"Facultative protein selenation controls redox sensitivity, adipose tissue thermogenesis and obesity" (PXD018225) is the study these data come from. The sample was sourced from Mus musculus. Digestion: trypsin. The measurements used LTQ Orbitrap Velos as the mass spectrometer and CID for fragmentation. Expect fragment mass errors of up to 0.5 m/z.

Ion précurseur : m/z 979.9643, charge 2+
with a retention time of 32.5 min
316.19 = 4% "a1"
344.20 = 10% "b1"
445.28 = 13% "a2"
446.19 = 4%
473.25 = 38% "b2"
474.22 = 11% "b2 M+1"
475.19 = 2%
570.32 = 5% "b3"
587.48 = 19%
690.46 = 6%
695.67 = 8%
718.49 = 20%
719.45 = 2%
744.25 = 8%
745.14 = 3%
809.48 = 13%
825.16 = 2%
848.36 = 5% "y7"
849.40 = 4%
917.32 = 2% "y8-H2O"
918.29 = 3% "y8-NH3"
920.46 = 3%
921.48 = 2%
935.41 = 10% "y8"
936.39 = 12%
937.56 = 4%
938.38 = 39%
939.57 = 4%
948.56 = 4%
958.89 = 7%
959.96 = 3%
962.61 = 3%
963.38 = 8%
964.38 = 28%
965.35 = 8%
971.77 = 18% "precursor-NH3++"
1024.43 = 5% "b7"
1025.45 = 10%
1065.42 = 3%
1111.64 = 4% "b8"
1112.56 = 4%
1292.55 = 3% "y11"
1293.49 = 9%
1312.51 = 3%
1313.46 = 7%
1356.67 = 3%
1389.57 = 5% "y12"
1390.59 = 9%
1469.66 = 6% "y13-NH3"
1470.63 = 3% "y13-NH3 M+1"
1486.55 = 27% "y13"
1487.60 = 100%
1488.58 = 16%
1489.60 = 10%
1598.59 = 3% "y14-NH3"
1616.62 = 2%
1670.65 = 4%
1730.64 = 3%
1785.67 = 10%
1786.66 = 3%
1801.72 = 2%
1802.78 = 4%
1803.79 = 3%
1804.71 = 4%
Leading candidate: (tmt)-NEPPPMESPFQGEDR (fairly confident, 90%)
Modified residues: a TMT 6/10/11-plex tag on the N-terminus
Monoisotopic mass: 1957.9043 Da
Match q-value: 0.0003
Protein match: Transient receptor potential cation channel subfamily V member 2 (Trpv2, Q9WTR1)
Measured neutral mass: 1957.914 Da
Order not shown by the fragments: P5-E7, P9-R15